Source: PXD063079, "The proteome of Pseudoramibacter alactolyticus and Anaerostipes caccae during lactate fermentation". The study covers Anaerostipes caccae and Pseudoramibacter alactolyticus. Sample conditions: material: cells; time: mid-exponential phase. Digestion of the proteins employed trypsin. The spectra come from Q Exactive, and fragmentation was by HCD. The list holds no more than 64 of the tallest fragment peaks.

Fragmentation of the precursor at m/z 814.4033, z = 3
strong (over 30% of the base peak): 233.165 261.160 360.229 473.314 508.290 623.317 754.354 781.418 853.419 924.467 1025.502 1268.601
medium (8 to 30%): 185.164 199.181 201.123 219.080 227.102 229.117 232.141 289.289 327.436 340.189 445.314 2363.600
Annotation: 232.141 -> y2 +GR, 508.290 -> y4 +YL, 623.317 -> y5 +D, 754.354 -> y6 +M, 853.419 -> y7 +V, 924.467 -> y8 +A, 1025.502 -> y9 +T, 1268.601 -> y11 +NE, 261.160 -> b2 +FI, 360.229 -> b3 +V, 473.314 -> b4 +I, 233.165 -> a2
Best candidate: FIVIIGPC[+57.0215]SADNETAVMDYLGR
Estimated probability: 0.99
Theoretical neutral mass: 2440.1767 Da
Share of listed intensity explained: 77%
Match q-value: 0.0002
Protein's organism: Anaerostipes caccae
Precursor neutral mass: 2440.188 Da
Order not shown by the fragments: F1-I2, I5-D11, N12-E13, Y19-L20, G21-R22